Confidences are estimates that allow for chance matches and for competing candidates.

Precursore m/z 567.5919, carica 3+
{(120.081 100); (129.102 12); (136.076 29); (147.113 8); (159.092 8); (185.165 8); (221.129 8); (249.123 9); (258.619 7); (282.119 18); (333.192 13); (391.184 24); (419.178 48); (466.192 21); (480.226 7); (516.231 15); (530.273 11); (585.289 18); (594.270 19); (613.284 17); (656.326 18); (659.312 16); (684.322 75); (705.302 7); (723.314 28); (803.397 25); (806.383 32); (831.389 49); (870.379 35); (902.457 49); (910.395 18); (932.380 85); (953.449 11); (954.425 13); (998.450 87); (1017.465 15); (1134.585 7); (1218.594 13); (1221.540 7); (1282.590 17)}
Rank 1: SGHHPPAFFENM(ox)WK - 99%
Formula: C79H105N21O20S
Precursor error: -1.6 ppm
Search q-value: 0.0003
From protein: histidine kinase (NVIE_026350, A0A060HK76)
Residues: 440-453
Measured neutral mass: 1699.754 Da
Residues the ladder does not order: S1-H3
Fragment assignments:
120.081 imm F
129.102 y1-H2O
147.113 y1
159.092 imm W
258.619 b5^2
282.119 b3
333.192 y2
391.184 a4
419.178 b4
480.226 y3
516.231 b5
530.273 y4-CH4SO
585.289 a6
594.270 y4
613.284 b6
656.326 a7
659.312 y5-CH4SO
684.322 b7
705.302 y5-H2O
723.314 y5
803.397 a8
806.383 y6-CH4SO
831.389 b8
870.379 y6
953.449 y7-CH4SO
1218.594 y10-CH4SO
1221.540 b11
1282.590 y10

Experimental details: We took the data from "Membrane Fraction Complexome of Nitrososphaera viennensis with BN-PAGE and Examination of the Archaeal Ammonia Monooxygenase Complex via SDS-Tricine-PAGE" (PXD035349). Sample organism: Nitrososphaera viennensis EN76. Sample conditions: strain: EN76; material: membrane fraction; medium: freshwater medium with ammonium chloride and pyruvate; setting: continuous bioreactor culture; extract: n-dodecyl-beta-D-maltoside solubilised membrane proteins, gel bands. The digesting enzyme was trypsin. Mass spectrometer used: Q Exactive HF. Fragments with a clear isotope pattern were recalculated as singly charged ions.